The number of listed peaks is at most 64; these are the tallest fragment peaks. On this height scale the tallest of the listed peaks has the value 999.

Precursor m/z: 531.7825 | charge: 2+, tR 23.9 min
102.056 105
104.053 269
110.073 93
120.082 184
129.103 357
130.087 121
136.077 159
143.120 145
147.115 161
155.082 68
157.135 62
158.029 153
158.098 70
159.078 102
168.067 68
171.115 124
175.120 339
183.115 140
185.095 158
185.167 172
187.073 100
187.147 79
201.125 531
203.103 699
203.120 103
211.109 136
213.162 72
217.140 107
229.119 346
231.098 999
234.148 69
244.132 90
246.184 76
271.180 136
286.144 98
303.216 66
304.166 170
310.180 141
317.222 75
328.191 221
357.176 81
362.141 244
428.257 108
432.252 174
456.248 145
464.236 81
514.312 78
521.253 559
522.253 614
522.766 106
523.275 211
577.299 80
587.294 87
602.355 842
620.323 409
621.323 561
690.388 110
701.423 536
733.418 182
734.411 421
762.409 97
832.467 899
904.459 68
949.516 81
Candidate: TEMVGLDAVK
Reliability: very high
Chemical formula: C45H79N11O16S
Monoisotopic mass: 1061.5427 Da
Explained intensity: 41%
Cleavages seen: 7 of 9
Precursor neutral mass: 1061.550 Da
Assigned peaks: 102.056 imm. E | 104.053 imm. M | 129.103 y1-H2O | 130.087 y1-NH3 | 147.115 y1 | 203.103 a2 | 231.098 b2 | 246.184 y2 | 286.144 GLD internal | 317.222 y3 | 362.141 b3 | 432.252 y4 | 523.275 precursor-NH3++ | 602.355 y6 | 701.423 y7 | 832.467 y8

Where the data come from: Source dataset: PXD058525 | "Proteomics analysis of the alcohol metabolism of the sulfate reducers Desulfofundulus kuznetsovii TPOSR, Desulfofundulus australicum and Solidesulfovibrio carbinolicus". Recorded for this sample: material: cells; genotype: wild type; treatment: electron donor: methanol; dose: 20 mM; medium: sulfate basal medium with cobalt and vitamin B12; time: mid-exponential phase. Enzyme: trypsin. Instrument = Orbitrap Exploris 480; fragmentation = HCD.